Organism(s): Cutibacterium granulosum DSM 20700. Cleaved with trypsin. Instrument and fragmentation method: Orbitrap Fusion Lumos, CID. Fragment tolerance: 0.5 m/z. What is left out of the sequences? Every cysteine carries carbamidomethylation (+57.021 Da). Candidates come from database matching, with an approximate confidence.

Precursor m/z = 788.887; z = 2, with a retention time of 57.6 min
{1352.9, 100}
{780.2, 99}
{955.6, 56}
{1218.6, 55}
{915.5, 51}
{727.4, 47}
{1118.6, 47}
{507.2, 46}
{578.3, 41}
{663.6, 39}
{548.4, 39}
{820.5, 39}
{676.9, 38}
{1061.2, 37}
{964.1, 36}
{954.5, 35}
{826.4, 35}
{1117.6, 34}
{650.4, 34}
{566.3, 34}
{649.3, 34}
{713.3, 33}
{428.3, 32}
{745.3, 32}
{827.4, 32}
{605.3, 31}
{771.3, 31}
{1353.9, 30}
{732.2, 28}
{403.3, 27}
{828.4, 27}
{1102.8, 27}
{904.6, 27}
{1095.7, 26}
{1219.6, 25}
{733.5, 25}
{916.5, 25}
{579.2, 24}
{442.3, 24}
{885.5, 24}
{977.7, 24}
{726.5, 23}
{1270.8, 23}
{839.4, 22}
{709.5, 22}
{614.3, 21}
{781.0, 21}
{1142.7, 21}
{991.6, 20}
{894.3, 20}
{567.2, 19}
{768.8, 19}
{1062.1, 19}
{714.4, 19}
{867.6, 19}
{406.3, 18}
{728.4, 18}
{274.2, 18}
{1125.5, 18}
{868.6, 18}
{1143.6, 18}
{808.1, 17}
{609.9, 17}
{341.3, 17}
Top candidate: SGTLTYQLM[Oxidation]YEVR
Estimated probability: 99%
Formula: C69H109N17O23S | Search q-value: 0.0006 | Protein match: Succinate--CoA ligase [ADP-forming] subunit alpha (sucD, U1EX27) | Location: 160-172 | Protein's organism: Cutibacterium granulosum | Precursor neutral mass: 1575.759 Da | Residues whose order the peaks leave open: G2-L4, V12-R13
Fragment ions: 274.2 -> y2, 341.3 -> b4-H2O, 403.3 -> y3, 442.3 -> b5-H2O, 566.3 -> y4, 605.3 -> b6-H2O, 609.9 -> y9++, 713.3 -> y5, 714.4 -> y5 isotope, 745.3 -> y12++, 780.2 -> p-H2O++, 826.4 -> y6, 954.5 -> y7, 1117.6 -> y8, 1218.6 -> y9, 1219.6 -> y9 isotope